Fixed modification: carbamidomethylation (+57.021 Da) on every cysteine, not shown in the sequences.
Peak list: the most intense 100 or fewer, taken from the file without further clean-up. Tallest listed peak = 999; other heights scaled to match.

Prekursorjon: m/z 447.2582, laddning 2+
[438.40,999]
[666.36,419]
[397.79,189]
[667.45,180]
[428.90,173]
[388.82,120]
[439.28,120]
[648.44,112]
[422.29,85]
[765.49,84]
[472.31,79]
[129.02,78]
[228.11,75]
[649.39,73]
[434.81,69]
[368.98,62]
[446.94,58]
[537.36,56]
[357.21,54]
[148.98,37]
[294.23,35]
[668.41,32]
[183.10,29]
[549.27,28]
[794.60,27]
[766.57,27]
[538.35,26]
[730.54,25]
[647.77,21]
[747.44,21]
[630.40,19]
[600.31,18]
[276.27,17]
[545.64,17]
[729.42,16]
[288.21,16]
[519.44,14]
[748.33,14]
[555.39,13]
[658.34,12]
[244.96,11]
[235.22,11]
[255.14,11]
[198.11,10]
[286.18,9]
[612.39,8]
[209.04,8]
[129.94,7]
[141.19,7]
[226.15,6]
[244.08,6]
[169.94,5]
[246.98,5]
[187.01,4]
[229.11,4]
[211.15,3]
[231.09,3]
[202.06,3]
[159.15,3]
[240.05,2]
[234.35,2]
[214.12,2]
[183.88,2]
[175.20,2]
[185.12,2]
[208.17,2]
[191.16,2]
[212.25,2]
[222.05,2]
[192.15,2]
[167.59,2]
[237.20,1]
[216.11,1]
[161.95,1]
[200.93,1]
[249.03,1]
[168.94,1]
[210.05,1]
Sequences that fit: {"VKEDKFK": "firm"}
Mods: none; Elemental formula: C41H68N10O12; Calculated mass: 892.5018 Da; Precursor mass error: +0.0 ppm; Explained intensity: 67%; Bonds covered: 6 of 6
Peak annotations:
ion	m/z
y2	294.23
y3	422.29
y4	537.36
y5	666.36
y6	794.60
y6(2+)	397.79
b2	228.11
b3	357.21
b4	472.31
b6	747.44
y5-18	648.44
y6-18(2+)	388.82
b6-17	730.54
prec-18(2+)	438.40
y4+i	538.35
y5+i	667.45

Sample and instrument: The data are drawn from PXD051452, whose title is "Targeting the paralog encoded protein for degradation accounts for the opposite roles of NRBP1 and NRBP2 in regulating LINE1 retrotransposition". Species sampled: Homo sapiens. Conditions of this sample: strain: MCF-7; material: cells; extract: immunoprecipitate, in-gel trypsin digest. The proteins had been digested by trypsin. Expect fragment mass errors of up to 0.5 m/z.